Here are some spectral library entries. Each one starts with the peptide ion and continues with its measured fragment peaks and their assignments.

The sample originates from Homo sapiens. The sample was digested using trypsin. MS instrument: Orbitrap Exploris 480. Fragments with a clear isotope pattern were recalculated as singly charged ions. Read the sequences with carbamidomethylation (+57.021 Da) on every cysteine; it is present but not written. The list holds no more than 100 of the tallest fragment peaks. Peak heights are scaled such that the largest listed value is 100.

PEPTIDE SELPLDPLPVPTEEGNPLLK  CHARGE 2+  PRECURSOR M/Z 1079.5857
<peaks>
169.13 1
175.12 1
183.15 6
189.09 1 [a2]
197.13 2
211.15 5
217.08 9 [b2]
260.20 2 [y2]
279.10 1
324.23 1 [internal LPL]
326.17 56 [internal PLD]
330.17 6 [b3]
348.12 1
366.13 2
368.18 2
385.17 2
398.23 2
407.27 3 [internal PLPV]
409.22 2
419.16 1
423.23 3 [internal PLDP]
427.22 7 [b4]
439.26 10 [internal LPLD]
470.34 5 [y4]
508.31 4
512.31 2 [a5]
522.29 3 [b5-H2O]
536.31 13 [internal PLDPL]
540.31 5 [b5]
542.24 1
609.33 3
637.32 4 [b6-H2O]
641.41 2 [y6]
649.40 2
655.33 10 [b6]
723.40 1
732.44 6
736.42 1
752.41 3
770.45 2 [y7]
795.41 1
824.38 2
838.41 1
847.46 2 [b8-H2O]
852.44 4
852.92 2
853.43 4
865.47 13 [b8]
871.43 1
899.49 1 [y8]
915.02 5 [y17^2+]
952.48 1
965.53 2
969.51 1
1034.53 1
1035.52 1
1036.55 3
1050.52 2
1061.59 7 [b10]
1097.59 51 [y10]
1105.58 2
1107.56 1
1128.63 4
1147.60 2
1194.63 3
1196.65 1
1197.66 2
1275.69 2 [y12-H2O]
1281.66 2
1293.71 85 [y12]
1302.72 1
1303.71 1
1338.68 5
1360.69 2
1406.80 6 [y13]
1427.79 1
1453.71 5
1472.75 1
1504.85 100
1554.76 5
1590.84 1
1618.90 2
1619.88 14
1625.82 2
1689.85 2
1721.86 5
1722.85 15
1724.82 2
1731.97 2 [y16]
1733.95 2
1794.89 1
1830.02 53
1943.10 15
2142.08 3
</peaks>
Confidence: 99%

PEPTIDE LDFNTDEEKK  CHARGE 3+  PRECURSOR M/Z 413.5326
<peaks>
129.07 5
129.10 35 [y1-H2O]
130.09 13 [y1-NH3]
136.08 16
141.10 15
143.12 12
147.11 23 [y1]
155.08 5
159.08 5
169.10 8
173.13 15
175.12 25
183.11 15
183.15 6
186.12 5
187.15 6
201.12 21 [a2]
211.14 5
217.10 6
222.64 12
223.14 7
229.12 17 [b2]
235.11 45
247.11 40
249.10 16
251.15 21
253.09 11
254.16 18
263.10 11
275.21 11 [y2]
287.15 11
304.18 13
308.17 5
330.15 5
331.20 5
362.19 8
375.19 4 [y6^2+]
379.21 6
385.26 8
401.22 6
402.25 7
439.23 7
459.27 25
463.23 12
489.28 16
489.78 20
490.24 15
491.23 24
501.29 9
508.25 32
515.29 13 [y4-H2O]
516.29 100
529.29 49
533.30 9 [y4]
553.35 7
556.32 9
558.34 7
572.34 18
575.31 8
598.27 8
600.33 59
604.32 8
617.34 37
621.34 17
648.32 19 [y5]
653.38 24
653.38 4
659.30 11
678.32 5
689.33 5
705.36 10
713.29 25
717.86 4
724.39 11
726.29 5
730.45 9
731.45 19
749.37 36 [y6]
779.45 7
802.49 9
825.45 49
845.39 9
845.40 5 [y7-H2O]
846.39 16 [y7-NH3]
851.37 8
863.41 56 [y7]
925.52 9
930.55 6
961.51 6
993.44 9
1010.48 26 [y8]
1048.59 14
1107.49 18 [y9-H2O]
1119.61 7
1125.51 40 [y9]
1159.66 14
1177.63 5
1185.60 10
1202.64 11
1319.68 5
</peaks>
Confidence: 90%